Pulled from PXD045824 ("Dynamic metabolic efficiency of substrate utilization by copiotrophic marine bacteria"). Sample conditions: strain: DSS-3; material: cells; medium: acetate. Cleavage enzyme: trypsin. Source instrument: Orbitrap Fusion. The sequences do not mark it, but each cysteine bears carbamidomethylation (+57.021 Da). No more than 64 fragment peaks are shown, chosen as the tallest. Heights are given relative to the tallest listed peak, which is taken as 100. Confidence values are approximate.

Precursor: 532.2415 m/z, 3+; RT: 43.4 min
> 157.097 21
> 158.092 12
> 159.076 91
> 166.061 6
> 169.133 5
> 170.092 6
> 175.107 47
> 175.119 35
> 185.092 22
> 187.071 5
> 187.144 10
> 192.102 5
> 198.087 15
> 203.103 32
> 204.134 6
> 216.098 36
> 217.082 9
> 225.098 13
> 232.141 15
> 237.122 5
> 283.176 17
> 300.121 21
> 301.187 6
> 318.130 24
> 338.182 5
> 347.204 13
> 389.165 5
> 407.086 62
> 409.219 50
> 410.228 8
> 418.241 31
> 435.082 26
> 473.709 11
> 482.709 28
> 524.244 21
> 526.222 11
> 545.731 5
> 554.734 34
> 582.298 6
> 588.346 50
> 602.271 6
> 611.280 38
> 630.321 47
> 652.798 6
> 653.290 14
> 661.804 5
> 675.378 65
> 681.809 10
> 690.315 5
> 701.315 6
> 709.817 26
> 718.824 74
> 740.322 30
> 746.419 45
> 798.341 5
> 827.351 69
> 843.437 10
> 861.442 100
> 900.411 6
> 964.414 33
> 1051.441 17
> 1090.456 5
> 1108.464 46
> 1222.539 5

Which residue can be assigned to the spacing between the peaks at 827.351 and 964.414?
The interval measures 137.063 and matches histidine (H), residue mass 137.059.

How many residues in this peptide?
16 residues.

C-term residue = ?
Arginine, symbol R.

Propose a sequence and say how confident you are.
SAGGTLGSHSSEDAYR
Confidence: 0.99

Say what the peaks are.
y1 at 175.119, y2 at 338.182, y3 at 409.219, y4 at 524.244, y5 at 653.290, y6 at 740.322, y7 at 827.351, y8 at 964.414, y8++ at 482.709, y9 at 1051.441, y9++ at 526.222, y10 at 1108.464, y10++ at 554.734, y11++ at 611.280, y12++ at 661.804, y13++ at 690.315, y14++ at 718.824, b2 at 159.076, b3 at 216.098, y1-NH3 at 158.092, y8-H2O++ at 473.709, y10-H2O at 1090.456, y10-H2O++ at 545.731, y11-H2O++ at 602.271, y12-H2O++ at 652.798, y13-NH3++ at 681.809, y14-H2O++ at 709.817, b3-H2O at 198.087, int. DA at 187.071, int. SE at 217.082, int. SH at 225.098

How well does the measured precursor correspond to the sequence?
The computed m/z is 532.2413; the error is therefore +0.5 ppm.

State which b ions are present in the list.
b2 and b3.

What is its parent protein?
Lipoprotein, putative (SPO1320, Q5LTU2, Ruegeria pomeroyi), residues 509 to 524.

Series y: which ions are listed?
y1, y2, y3, y4, y5, y6, y7, y8, y9, y10, y11, y12, y13 and y14.